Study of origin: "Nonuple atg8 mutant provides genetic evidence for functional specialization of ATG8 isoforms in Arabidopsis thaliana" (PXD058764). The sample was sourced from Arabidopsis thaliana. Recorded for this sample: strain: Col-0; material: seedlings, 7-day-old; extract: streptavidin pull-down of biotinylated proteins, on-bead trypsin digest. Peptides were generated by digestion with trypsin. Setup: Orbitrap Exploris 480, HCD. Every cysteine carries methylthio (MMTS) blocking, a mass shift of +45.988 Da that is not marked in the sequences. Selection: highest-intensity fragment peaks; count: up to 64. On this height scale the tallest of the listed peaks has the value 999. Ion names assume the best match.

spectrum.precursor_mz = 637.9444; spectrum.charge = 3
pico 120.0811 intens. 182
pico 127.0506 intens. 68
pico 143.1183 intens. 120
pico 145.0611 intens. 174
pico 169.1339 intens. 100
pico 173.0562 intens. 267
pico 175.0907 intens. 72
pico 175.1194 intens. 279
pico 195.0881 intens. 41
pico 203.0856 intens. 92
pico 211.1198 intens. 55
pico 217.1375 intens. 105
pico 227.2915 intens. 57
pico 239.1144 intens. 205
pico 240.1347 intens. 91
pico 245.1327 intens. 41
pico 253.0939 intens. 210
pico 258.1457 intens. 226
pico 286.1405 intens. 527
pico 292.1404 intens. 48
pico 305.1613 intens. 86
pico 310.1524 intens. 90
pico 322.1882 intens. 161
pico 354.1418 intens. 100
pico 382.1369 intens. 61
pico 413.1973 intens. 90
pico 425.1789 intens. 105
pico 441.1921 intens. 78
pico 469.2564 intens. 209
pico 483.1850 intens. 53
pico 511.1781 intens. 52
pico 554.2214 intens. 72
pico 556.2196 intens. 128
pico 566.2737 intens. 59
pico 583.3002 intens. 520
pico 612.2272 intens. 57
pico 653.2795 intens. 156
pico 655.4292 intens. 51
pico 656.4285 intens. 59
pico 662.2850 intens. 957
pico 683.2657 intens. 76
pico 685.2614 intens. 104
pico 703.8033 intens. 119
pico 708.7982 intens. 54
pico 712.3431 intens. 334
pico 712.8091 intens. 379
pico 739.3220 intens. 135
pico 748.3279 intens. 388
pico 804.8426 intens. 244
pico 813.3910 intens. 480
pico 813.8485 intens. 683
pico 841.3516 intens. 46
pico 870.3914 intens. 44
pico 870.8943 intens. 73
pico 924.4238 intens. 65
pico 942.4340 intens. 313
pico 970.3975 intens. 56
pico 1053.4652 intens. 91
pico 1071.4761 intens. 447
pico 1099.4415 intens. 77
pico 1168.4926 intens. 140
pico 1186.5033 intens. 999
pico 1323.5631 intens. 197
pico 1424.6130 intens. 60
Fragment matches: 120.0811 = immonium F, 145.0611 = a2, 173.0562 = b2, 175.0907 = internal-MA-CO, 175.1194 = y1, 203.0856 = internal-MA, 211.1198 = internal-TH-CO, 217.1375 = internal-LM-CO, 239.1144 = internal-TH, 245.1327 = internal-LM, 253.0939 = internal-HD, 258.1457 = a3, 286.1405 = b3, 292.1404 = internal-ATH-H2O, 305.1613 = y2-NH3, 310.1524 = internal-ATH, 322.1882 = y2, 354.1418 = internal-THD, 382.1369 = internal-HDE, 425.1789 = internal-ATHD, 441.1921 = internal-MATH, 469.2564 = y3, 483.1850 = internal-THDE, 511.1781 = internal-HDEE, 566.2737 = y4-NH3, 583.3002 = y4, 653.2795 = y10-H2O²⁺, 662.2850 = y10²⁺, 703.8033 = y11-H2O²⁺, 712.3431 = y5, 712.8091 = y11²⁺, 739.3220 = y12-H2O²⁺, 748.3279 = y12²⁺, 804.8426 = y13-H2O²⁺, 813.3910 = y6, 813.8485 = y13²⁺, 841.3516 = b8, 870.3914 = y14²⁺, 870.8943 = y14²⁺ M+1, 924.4238 = y7-H2O, 942.4340 = y7, 970.3975 = b9, 1053.4652 = y8-H2O, 1071.4761 = y8, 1099.4415 = b10, 1168.4926 = y9-H2O, 1186.5033 = y9, 1323.5631 = y10, 1424.6130 = y11
Hits:
1. DGLMATHDEETENFFR (confidence 99%)
Formula: C81H118N22O30S; Intensity explained: 90%; Bonds covered: 14 of 15; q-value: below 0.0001; Precursor neutral mass: 1910.811 Da; Stretches of unproven order: D1-G2